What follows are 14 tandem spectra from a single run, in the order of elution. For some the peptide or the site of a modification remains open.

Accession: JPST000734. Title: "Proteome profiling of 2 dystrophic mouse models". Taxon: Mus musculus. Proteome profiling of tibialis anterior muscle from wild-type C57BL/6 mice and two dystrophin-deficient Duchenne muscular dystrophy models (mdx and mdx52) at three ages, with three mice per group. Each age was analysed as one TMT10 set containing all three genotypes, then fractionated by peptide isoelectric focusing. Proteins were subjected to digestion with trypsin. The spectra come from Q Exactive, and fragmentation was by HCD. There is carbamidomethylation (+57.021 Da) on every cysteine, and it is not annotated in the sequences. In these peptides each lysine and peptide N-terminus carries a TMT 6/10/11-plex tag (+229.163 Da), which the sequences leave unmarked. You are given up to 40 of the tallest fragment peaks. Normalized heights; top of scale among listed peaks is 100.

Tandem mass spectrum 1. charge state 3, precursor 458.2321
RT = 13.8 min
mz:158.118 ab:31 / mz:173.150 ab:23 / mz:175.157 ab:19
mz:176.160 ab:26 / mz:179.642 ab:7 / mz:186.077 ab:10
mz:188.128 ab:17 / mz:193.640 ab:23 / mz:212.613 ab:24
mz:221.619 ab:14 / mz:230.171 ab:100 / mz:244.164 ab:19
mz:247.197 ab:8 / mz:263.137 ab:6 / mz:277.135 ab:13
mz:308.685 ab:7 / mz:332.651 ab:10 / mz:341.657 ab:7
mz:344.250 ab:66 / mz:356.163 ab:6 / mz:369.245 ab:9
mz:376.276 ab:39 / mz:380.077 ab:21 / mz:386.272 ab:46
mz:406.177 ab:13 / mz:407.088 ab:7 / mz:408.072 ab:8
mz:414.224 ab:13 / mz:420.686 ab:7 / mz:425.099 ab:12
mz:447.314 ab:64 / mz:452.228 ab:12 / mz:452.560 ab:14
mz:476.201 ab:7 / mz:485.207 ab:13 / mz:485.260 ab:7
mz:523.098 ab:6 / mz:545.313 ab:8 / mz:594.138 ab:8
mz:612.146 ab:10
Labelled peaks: none
Proposed sequence: no reliable match

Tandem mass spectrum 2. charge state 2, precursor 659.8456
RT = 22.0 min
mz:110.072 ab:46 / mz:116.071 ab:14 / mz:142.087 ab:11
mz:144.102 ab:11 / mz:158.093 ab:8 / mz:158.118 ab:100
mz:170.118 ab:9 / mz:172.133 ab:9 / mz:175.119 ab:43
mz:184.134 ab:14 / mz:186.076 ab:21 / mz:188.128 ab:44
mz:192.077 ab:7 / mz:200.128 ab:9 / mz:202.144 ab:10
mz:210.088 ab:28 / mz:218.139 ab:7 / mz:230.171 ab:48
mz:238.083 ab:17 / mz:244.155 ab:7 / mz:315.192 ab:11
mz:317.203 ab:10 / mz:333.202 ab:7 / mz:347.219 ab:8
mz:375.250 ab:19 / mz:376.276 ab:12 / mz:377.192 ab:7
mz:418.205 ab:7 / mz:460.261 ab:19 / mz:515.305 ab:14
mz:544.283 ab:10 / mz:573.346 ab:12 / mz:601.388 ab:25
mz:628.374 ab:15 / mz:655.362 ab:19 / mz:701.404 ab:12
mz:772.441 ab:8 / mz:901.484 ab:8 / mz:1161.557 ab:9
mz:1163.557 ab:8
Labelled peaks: y1 +R 175.12 | y3 +QD 418.21 | b1 +S 317.20 | b2 +E(+14.02) 460.26 | b3 +I 573.35 | b4 +Q 701.40 | b5 +A 772.44 | b6 +E 901.48 | y1-NH3 158.09 | cleaved tag 230.17
Proposed sequence: SE(+14.02)IQAEQDR [0.90]
Precursor error: +3.0 ppm | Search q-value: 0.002

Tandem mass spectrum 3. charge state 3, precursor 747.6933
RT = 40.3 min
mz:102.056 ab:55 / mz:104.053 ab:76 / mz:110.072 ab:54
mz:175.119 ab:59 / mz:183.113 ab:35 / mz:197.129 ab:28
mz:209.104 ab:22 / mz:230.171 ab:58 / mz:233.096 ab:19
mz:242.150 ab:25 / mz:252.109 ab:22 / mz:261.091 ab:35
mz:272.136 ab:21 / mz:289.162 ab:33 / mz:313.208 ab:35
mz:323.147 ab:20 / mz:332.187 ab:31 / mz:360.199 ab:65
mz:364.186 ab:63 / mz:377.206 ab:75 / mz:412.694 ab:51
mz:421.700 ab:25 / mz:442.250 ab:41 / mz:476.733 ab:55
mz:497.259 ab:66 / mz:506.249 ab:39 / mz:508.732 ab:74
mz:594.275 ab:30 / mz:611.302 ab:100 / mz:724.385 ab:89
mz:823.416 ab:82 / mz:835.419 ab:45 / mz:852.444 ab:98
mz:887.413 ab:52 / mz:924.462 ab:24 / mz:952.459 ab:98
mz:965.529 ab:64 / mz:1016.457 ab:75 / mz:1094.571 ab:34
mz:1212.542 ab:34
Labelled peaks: y1 +R 175.12 | y2 +N 289.16 | y3 +A 360.20 | y4 +H 497.26 | y5 +N 611.30 | y6 +L 724.39 | y7 +Q 852.44 | y8 +I 965.53 | y9 +E 1094.57 | b1 +M(+15.99) 377.21 | b2 +E 506.25 | b6 887.41 | b7 +E 1016.46 | y2-NH3 272.14 | y5-NH3 594.28 | y7-NH3 835.42 | b2-CH4SO 442.25 | b6-CH4SO 823.42 | b7-CH4SO 952.46 | b9-CH4SO 1212.54 | internal-HA 209.10 | internal-EM-CO 233.10 | internal-IQ 242.15 | internal-NH 252.11 | internal-EM 261.09 | internal-NHA 323.15 | immonium E 102.06 | immonium M 104.05 | immonium H 110.07 | cleaved tag 230.17
Proposed sequence: M(+15.99)EGD(-18.01)LNEMEIQLNHANR [0.85]; else another sequence or form [0.15]
Precursor error: +2.8 ppm | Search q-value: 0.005

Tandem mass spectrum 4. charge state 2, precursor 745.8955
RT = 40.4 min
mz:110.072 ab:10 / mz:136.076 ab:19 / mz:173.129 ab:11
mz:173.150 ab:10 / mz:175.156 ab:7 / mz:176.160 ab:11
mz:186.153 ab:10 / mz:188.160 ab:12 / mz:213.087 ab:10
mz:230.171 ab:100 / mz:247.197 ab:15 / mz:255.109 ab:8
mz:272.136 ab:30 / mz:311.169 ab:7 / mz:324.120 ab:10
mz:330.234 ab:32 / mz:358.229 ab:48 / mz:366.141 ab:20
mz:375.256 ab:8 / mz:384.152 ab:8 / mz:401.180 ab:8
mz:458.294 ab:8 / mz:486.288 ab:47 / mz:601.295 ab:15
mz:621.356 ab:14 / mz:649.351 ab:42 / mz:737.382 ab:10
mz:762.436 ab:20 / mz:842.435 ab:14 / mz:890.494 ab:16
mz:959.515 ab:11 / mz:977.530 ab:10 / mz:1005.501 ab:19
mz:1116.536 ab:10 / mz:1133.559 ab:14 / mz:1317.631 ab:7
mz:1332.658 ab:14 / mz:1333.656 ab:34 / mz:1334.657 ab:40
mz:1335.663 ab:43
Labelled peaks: y2 +D(-18.01)R 272.14 | y3 +E 401.18 | y5 +SI 601.30 | y7 +LQ 842.44 | y8 +Y 1005.50 | y9 +Q 1133.56 | b1 +Q 358.23 | b2 +Q 486.29 | b3 +Y 649.35 | b4 +L 762.44 | b5 +Q 890.49 | b6 +S 977.53 | y2-NH3 255.11 | y3-NH3 384.15 | y9-NH3 1116.54 | b6-H2O 959.52 | a1 330.23 | a2 458.29 | a3 621.36 | p-NH3 2+ 737.38 | immonium Y 136.08 | cleaved tag 230.17
Proposed sequence: QQYLQSIED(-18.01)R [0.85]; else another sequence or form [0.15]
Precursor error: +2.4 ppm | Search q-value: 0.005

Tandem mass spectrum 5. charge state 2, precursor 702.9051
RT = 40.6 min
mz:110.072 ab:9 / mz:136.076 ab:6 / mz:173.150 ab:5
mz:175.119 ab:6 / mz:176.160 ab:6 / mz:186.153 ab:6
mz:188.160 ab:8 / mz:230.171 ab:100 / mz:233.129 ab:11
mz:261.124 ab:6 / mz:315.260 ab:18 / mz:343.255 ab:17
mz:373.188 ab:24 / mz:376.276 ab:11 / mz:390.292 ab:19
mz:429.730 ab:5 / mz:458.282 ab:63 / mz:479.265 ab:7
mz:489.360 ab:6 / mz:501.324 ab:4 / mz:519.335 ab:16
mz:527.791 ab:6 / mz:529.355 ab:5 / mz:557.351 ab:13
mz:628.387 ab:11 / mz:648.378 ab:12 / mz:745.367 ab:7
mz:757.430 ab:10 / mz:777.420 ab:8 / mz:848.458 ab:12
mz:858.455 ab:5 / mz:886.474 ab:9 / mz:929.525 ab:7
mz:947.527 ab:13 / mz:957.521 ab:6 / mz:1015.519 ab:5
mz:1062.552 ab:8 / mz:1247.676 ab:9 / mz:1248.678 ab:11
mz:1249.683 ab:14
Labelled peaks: y1 +K 376.28 | y2 +E(+14.02) 519.34 | y3 +E 648.38 | y4 +E 777.42 | y5 +A 848.46 | y6 +V 947.53 | y7 +D 1062.55 | b1 +I 343.26 | b2 +D 458.28 | b3 +V 557.35 | b4 +A 628.39 | b5 +E 757.43 | b6 +E 886.47 | y2-H2O 501.32 | a1 315.26 | a3 529.36 | cleaved tag 230.17
Proposed sequence: IDVAEEE(+14.02)K [0.90]
Precursor error: +3.1 ppm | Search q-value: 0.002

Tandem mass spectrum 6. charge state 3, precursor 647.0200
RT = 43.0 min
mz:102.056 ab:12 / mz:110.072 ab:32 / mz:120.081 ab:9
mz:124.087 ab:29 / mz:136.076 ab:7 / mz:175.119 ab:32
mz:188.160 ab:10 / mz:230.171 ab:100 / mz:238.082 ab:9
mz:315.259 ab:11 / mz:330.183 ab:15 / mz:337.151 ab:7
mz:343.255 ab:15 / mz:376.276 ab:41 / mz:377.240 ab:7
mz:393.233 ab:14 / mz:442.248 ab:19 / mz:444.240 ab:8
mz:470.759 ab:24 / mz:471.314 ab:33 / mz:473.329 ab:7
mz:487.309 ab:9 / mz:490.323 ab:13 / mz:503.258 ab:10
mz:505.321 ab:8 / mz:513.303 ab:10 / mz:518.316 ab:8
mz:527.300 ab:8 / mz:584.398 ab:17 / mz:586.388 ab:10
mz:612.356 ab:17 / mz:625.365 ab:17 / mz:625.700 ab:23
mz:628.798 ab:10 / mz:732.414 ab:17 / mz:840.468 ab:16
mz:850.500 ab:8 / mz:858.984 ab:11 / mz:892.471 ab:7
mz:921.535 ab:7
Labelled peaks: y1 +R 175.12 | y4 +AQE 503.26 | y5 2+ +R 330.18 | y10 2+ 628.80 | b1 +I 343.26 | b2 +Q 471.31 | b3 +L 584.40 | a1 315.26 | immonium E 102.06 | cleaved tag 230.17
Proposed sequence: IQLVEEELD(-18.01)RAQER [0.30]; else IQLVE(-18.01)EELDRAQER [0.20]; else IQLVEE(-18.01)ELDRAQER [0.20]; else IQLVEEE(-18.01)LDRAQER [0.20]

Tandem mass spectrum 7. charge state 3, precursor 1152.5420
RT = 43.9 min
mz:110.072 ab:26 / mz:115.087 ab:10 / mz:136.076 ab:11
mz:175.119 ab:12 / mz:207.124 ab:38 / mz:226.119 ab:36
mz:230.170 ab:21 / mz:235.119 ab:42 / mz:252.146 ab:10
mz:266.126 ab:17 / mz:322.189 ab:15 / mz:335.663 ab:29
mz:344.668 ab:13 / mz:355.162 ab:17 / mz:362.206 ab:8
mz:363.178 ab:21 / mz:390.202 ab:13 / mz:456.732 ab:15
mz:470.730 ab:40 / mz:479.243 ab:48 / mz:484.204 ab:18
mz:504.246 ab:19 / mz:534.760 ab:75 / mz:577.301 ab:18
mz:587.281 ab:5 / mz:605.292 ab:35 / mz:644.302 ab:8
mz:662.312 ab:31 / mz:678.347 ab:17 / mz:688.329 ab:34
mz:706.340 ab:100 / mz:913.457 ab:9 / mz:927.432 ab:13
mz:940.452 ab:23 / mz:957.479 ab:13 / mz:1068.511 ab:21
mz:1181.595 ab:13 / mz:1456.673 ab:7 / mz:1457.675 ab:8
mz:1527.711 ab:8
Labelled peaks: y1 +R 175.12 | y2 +F 322.19 | y3 2+ +Q(+0.98) 226.12 | y7 927.43 | y12 1456.67 | y13 +A 1527.71 | b1 +C 390.20 | b2 +N 504.25 | b3 +T 605.29 | b4 +T 706.34 | b6 +PH 940.45 | b6 2+ 470.73 | b7 +Q 1068.51 | b7 2+ 534.76 | b8 +I 1181.60 | b3-H2O 587.28 | b4-H2O 688.33 | a1 362.21 | a3 577.30 | a4 678.35 | internal-PH-CO 207.12 | internal-PH 235.12 | internal-HQ 266.13 | internal-PQE 355.16 | internal-PHQ 363.18 | internal-PQEE 484.20 | immonium H 110.07 | immonium Y 136.08 | cleaved tag 230.17 | y12 isotope 1457.68
Proposed sequence: CNTTPHQIPQEEYTATGLEENAQYQ(+0.98)FR [0.55]; else CNTTPHQIPQEEYTATGLEEN(+0.98)AQYQFR [0.20]; else CNTTPHQIPQEEYTATGLEENAQ(+0.98)YQFR [0.20]

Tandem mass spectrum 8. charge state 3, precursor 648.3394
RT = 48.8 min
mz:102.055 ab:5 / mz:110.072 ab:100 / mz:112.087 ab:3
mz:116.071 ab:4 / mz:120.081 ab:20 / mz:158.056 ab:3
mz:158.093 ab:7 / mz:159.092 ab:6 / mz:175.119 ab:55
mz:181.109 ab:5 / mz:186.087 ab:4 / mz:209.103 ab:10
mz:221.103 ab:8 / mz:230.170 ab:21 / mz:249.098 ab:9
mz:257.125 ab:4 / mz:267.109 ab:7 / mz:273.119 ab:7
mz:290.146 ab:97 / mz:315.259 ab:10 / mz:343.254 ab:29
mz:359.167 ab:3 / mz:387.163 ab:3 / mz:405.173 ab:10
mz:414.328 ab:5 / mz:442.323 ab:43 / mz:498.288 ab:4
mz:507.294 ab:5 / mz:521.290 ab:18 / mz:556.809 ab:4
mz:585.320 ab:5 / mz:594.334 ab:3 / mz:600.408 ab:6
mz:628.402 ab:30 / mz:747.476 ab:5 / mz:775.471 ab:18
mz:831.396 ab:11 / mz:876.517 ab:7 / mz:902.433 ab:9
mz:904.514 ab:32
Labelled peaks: y1 +R 175.12 | y2 +D 290.15 | y3 +N(+0.98) 405.17 | y7 831.40 | y8 +A 902.43 | b1 +L 343.25 | b2 +V 442.32 | b3 +W 628.40 | b4 +F 775.47 | b5 +E 904.51 | b6 2+ +H 521.29 | b7 2+ +A 556.81 | b8 2+ +G 585.32 | y1-NH3 158.09 | y2-NH3 273.12 | y3-H2O 387.16 | a1 315.26 | a2 414.33 | a3 600.41 | a4 747.48 | a5 876.52 | internal-HA-CO 181.11 | internal-GQ 186.09 | internal-HA 209.10 | internal-EH-H2O 249.10 | internal-AGQ 257.13 | internal-EH 267.11 | immonium E 102.06 | immonium H 110.07 | immonium R-NH3 112.09 | immonium F 120.08 | immonium W 159.09 | cleaved tag 230.17
Proposed sequence: LVWFEHAGQIQN(+0.98)DR [0.99]
Precursor error: +3.3 ppm | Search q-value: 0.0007

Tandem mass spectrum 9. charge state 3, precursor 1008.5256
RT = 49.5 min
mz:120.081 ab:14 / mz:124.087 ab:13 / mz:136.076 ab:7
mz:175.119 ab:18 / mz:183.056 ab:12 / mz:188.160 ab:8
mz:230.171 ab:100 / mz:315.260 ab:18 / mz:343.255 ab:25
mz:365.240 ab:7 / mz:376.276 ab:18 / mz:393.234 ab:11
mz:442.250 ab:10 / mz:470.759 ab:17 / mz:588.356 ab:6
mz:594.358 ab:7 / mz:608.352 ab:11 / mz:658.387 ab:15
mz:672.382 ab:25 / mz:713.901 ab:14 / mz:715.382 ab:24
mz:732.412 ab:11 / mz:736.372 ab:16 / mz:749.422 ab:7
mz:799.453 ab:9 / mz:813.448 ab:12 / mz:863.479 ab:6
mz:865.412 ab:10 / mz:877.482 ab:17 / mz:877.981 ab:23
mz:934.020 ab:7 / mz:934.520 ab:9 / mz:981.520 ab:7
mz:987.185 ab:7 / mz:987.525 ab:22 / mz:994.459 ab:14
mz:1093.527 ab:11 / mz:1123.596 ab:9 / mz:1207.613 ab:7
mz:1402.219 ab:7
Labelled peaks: y1 +R 175.12 | y6 736.37 | y7 +E 865.41 | y8 +E 994.46 | y9 +V 1093.53 | b1 +L 343.26 | b4 +QED 715.38 | b6 2+ +KE(+14.02) 608.35 | b7 2+ +Q 672.38 | a1 315.26 | p-CH4SO 3+ 987.19 | immonium F 120.08 | cleaved tag 230.17 | p-CH4SO 3+ isotope 987.53
Proposed sequence: LQEDKE(+14.02)QM(+15.99)AQQLVEETQGFQR [0.40]; else another sequence or form [0.60]

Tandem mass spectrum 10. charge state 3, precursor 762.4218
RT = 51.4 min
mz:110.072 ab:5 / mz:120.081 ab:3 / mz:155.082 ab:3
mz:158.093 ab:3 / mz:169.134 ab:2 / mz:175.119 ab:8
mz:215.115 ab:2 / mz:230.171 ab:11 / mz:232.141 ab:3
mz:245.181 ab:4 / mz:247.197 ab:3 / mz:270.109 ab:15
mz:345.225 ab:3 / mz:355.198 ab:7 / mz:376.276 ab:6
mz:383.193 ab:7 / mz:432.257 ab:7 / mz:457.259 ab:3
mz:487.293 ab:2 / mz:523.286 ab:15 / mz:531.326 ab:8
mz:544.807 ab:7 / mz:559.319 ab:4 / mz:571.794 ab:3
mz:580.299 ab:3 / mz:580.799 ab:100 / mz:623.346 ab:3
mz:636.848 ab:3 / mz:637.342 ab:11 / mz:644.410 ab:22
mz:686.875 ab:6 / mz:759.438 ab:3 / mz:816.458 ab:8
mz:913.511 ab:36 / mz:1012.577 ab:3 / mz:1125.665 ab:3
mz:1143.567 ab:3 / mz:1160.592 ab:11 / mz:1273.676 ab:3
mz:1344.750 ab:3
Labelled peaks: y1 +R 175.12 | y2 +G 232.14 | y3 +I 345.23 | y4 +S 432.26 | y5 +V 531.33 | y6 +I 644.41 | y7 +D 759.44 | y8 +G 816.46 | y9 +P 913.51 | y9 2+ 457.26 | y10 +V 1012.58 | y11 +I 1125.67 | b7 2+ 523.29 | b8 +D 1160.59 | b8 2+ 580.80 | b9 +I 1273.68 | b9 2+ 637.34 | b10 2+ +V 686.88 | y1-NH3 158.09 | y2-NH3 215.12 | b2-NH3 559.32 | b8-NH3 1143.57 | b8-H2O 2+ 571.79 | internal-PG 155.08 | internal-PGD 270.11 | internal-PVAS 355.20 | internal-PGDI 383.19 | cleaved tag 230.17
Proposed sequence: W(+3.99)RPVASDDIVPGDIVSIGR [0.85]; else another sequence or form [0.15]
Precursor error: +2.5 ppm | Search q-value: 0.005

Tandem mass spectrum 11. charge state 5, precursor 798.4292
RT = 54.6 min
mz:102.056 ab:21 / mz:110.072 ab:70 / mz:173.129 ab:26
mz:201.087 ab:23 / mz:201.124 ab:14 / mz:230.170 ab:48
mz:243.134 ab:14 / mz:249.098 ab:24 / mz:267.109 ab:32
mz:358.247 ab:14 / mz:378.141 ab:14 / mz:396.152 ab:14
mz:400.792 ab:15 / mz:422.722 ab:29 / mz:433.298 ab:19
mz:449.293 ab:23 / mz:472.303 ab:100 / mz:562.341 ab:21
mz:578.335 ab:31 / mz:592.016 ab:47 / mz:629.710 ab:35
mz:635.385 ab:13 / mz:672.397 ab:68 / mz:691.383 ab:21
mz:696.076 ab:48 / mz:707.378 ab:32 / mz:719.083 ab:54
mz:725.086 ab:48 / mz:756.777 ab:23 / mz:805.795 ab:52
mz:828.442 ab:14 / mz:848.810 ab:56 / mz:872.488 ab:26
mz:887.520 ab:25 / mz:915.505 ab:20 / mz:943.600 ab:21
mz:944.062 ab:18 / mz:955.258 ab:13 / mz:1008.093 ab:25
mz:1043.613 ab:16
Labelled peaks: none
Proposed sequence: no peptide assigned

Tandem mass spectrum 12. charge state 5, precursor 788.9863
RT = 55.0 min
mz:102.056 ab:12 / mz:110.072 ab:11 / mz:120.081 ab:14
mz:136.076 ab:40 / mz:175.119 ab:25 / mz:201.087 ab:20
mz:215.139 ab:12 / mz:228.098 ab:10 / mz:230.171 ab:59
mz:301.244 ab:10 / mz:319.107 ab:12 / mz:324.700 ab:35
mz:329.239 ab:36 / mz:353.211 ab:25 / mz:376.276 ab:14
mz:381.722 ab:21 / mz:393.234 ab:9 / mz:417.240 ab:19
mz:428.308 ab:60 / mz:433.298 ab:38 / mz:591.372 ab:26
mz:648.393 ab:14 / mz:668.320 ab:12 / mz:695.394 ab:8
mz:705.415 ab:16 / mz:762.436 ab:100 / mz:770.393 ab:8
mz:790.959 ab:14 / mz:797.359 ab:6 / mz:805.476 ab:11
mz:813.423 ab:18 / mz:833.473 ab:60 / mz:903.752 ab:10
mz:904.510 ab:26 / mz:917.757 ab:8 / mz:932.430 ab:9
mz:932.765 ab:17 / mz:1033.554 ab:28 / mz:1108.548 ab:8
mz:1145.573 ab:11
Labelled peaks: y1 +R 175.12 | y5 668.32 | y6 +E 797.36 | y9 +PTL 1108.55 | y11 2+ +KC 813.42 | y22 3+ 932.43 | b1 +V 329.24 | b2 +V 428.31 | b3 +Y 591.37 | b4 +G 648.39 | b5 +G 705.42 | b6 +G 762.44 | b7 +A 833.47 | b8 +A 904.51 | b9 +E 1033.55 | a1 301.24 | a7 805.48 | internal-AE 201.09 | internal-TL 215.14 | internal-SCA 319.11 | immonium E 102.06 | immonium Y 136.08 | cleaved tag 230.17 | y22 3+ isotope 932.77
Proposed sequence: VVYGGGAAEISCALAVSQEADKCPTLEQYAMR and a calcium ion in place of two protons (+37.947 Da), position not fixed by the fragments [0.40]; else another sequence or form [0.60]

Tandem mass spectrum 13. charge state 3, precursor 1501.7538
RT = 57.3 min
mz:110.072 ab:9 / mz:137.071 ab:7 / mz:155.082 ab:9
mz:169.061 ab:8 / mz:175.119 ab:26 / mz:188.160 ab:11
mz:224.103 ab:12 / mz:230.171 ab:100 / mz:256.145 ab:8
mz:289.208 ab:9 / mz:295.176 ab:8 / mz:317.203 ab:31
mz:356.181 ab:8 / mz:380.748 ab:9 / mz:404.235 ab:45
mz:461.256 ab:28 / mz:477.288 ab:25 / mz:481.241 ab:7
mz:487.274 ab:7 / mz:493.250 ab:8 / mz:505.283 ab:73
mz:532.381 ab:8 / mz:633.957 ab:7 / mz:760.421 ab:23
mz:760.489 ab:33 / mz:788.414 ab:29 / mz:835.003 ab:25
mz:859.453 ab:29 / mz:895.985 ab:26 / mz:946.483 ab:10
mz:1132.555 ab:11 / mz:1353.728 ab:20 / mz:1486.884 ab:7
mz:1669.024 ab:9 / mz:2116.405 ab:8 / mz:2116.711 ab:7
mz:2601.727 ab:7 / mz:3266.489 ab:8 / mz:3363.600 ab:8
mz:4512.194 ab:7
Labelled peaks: y1 +R 175.12 | y2 +K 532.38 | y4 +EV 760.49 | y4 2+ 380.75 | y14 2+ 895.99 | b1 +S 317.20 | b2 +S 404.24 | b3 +T 505.28 | b5 +PW 788.41 | b6 +A 859.45 | b7 +S 946.48 | b9 +GE 1132.56 | b3-H2O 487.27 | a1 289.21 | a3 477.29 | a5 760.42 | internal-PG 155.08 | cleaved tag 230.17
Proposed sequence: SSTPWASGESQTSGICSLEGSALTSPPGSVSFIMDEVKR via the M+2 peak [0.90]
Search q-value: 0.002

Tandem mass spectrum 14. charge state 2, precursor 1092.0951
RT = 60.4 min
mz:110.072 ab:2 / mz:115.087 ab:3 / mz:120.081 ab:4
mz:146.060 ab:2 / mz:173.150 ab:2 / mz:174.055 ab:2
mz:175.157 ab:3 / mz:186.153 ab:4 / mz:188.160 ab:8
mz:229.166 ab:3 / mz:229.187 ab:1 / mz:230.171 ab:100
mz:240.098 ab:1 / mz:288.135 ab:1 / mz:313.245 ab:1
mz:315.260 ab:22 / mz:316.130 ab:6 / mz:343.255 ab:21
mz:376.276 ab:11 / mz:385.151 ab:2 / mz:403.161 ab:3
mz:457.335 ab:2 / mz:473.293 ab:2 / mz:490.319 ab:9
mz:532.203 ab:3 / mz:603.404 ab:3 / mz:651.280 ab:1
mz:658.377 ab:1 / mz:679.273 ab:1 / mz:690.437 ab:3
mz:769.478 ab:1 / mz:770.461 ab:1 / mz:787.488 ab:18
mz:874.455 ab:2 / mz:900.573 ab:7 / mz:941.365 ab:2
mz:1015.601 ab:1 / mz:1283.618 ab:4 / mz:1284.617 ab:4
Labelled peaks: y1 +K 376.28 | y2 +N 490.32 | y3 +L 603.40 | y4 +S 690.44 | y5 +P 787.49 | y6 +L 900.57 | y7 +D 1015.60 | b1 +I 343.26 | b3 +PW(+31.99) 658.38 | b5 +SE 874.46 | b8 +FFD 1283.62 | y2-NH3 473.29 | y5-H2O 769.48 | y5-NH3 770.46 | a1 315.26 | internal-PW(+31.99)-CO 288.14 | internal-PW(+31.99) 316.13 | internal-PW(+31.99)S-H2O 385.15 | internal-PW(+31.99)S 403.16 | internal-PW(+31.99)SE 532.20 | internal-PW(+31.99)SEF 679.27 | immonium F 120.08 | cleaved tag 230.17 | b8 isotope 1284.62
Proposed sequence: IPW(+31.99)SEFFDLPSLNK [0.90]
Precursor error: +1.9 ppm | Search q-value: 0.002